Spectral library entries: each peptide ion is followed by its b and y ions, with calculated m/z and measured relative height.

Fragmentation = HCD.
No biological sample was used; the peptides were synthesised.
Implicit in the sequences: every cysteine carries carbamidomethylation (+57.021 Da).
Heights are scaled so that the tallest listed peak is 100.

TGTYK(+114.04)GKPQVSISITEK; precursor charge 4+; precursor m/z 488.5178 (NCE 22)
147.113 10 y1
159.076 7 b2
245.647 3 y4 2+
260.124 4 b3
276.155 2 y2
289.163 14 y5 2+
333.166 3 b5 2+
345.705 4 y6 2+
377.203 29 y3
389.221 5 y7 2+
392.212 4 b10 3+
421.223 18 b11 3+
490.287 23 y4
510.295 6 y13 3+
538.280 27 b9 2+
559.305 7 b15 3+
564.649 6 y14 3+
577.319 100 y5
587.814 31 b10 2+
598.332 14 y15 3+
617.339 11 y16 3+
631.330 62 b11 2+
643.869 10 y12 2+
665.325 8 b5
687.872 11 b12 2+
690.403 37 y6
731.388 14 b13 2+
777.435 27 y7

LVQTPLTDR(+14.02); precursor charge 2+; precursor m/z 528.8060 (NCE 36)
189.135 30 y1
213.160 19 b2
304.162 4 y2
308.177 24 y5 2+
341.218 9 b3
358.701 2 y6 2+
405.209 25 y3
442.266 2 b4
518.293 10 y4
615.346 100 y5
716.394 34 y6
844.452 36 y7
943.521 3 y8

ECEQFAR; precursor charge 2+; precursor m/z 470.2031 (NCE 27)
175.119 25 y1
246.156 61 y2
290.081 15 b2
325.666 3 y5 2+
393.224 100 y3
405.682 18 y6 2+
521.283 64 y4
650.326 96 y5
810.356 6 y6

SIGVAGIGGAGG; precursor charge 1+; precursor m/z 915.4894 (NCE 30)
133.061 10 y2
201.123 26 b2
204.098 16 y3
258.145 72 b3
261.119 26 y4
318.141 84 y5
357.213 42 b4
428.250 32 b5
431.225 58 y6
485.272 76 b6
488.246 100 y7
559.283 96 y8
598.356 36 b7
655.377 6 b8
658.352 8 y9
712.399 10 b9
715.373 22 y10
783.436 16 b10

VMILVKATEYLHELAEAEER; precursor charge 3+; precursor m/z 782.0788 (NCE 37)
175.119 31 y1
231.116 100 b2
304.162 35 y2
344.200 56 b3
433.204 6 y3
457.284 20 b4
504.241 30 y4
542.257 20 y9 2+
633.284 8 y5
680.331 10 y11 2+
699.894 7 b12 2+
704.321 42 y6
795.376 13 y13 2+
817.405 67 y7
830.894 20 y14 2+
894.942 40 y15 2+
944.476 21 y16 2+
946.448 71 y8
1001.018 6 y17 2+
1083.506 65 y9
1196.591 19 y10
1261.722 6 b11
1359.654 15 y11
1488.697 7 y12
1589.744 8 y13
1660.781 14 y14

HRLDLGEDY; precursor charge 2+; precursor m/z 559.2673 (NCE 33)
182.081 64 y1
261.643 51 b4 2+
294.167 22 b2
297.108 50 y2
318.185 12 b5 2+
346.696 36 b6 2+
407.251 5 b3
411.217 47 b7 2+
468.730 100 b8 2+
483.172 1 y4
522.278 76 b4
596.256 1 y5
635.362 28 b5
692.384 53 b6
821.426 65 b7
936.453 72 b8
980.468 8 y8

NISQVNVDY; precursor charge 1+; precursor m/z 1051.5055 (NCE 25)
228.134 39 b2
297.108 2 y2
315.166 21 b3
396.177 3 y3
443.225 39 b4
510.219 7 y4
542.293 80 b5
609.288 12 y5
656.336 35 b6
755.405 100 b7
824.378 11 y7
870.432 16 b8

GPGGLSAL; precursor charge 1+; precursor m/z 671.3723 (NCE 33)
132.102 4 y1
155.081 20 b2
203.139 12 y2
212.103 36 b3
269.124 56 b4
290.171 9 y3
382.208 100 b5
403.255 6 y4
460.277 2 y5
469.241 34 b6
540.278 43 b7
614.351 12 y7

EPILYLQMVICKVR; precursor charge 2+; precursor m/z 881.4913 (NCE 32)
175.119 26 y1
453.271 22 b4
562.313 15 y4
616.334 14 b5
675.397 17 y5
774.465 39 y6
816.970 21 y13 2+
905.506 46 y7
1033.565 69 y8
1146.649 100 y9
1309.712 62 y10
1422.796 29 y11
1535.880 20 y12

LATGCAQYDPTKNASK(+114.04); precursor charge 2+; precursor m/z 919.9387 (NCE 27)
185.128 14 b2
261.156 61 y1
348.188 50 y2
419.225 24 y3
503.228 14 b5
533.268 15 y4
661.363 11 y5
827.878 35 y14 2+
859.463 100 y7
863.397 29 y15 2+
865.387 16 b8
974.490 53 y8
980.414 47 b9
1137.553 36 y9
1265.612 17 y10
1336.649 27 y11
1491.690 22 b14
1578.722 18 b15